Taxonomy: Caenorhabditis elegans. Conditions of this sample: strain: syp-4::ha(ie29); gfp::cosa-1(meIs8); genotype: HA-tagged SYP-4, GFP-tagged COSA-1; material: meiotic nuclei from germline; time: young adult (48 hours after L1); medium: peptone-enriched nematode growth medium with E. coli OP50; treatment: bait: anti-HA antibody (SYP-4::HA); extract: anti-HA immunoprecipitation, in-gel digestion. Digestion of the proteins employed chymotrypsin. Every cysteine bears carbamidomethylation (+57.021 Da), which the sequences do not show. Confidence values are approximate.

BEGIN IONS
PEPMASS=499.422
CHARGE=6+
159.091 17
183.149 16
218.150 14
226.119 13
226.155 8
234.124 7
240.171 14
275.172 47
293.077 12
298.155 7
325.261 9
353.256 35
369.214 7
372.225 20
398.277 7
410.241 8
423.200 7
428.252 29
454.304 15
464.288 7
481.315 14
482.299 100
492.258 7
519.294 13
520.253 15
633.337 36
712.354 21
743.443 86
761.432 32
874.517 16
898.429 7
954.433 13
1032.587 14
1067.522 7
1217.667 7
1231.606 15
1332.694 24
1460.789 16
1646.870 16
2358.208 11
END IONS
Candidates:
#1 NPDGIHPKELEDWKDANGTIKNFPGAK (high, 99%)
Intensity explained: 45%
Backbone bonds with an ion: 13 of 26
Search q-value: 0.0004
Organism: Caenorhabditis elegans
Peptide ends: one end was not made by the enzyme
Order not fixed by the main ion series: N1-H6, P7-D12, A16-N17, G18-T19, A26-K27
Fragment assignments: immonium W = 159.091, y2 = 218.150, int. PGA = 226.119, y3 = 275.172, y4 = 372.225, int. DGIH = 423.200, int. HPKE = 492.258, y5 = 519.294, int. PDGIH = 520.253, y6 = 633.337, int. PKELED = 712.354, y7 = 761.432, y8 = 874.517, y10 = 1032.587, y12 = 1217.667, y13 = 1332.694, y14 = 1460.789, y15 = 1646.870, y21 = 2358.208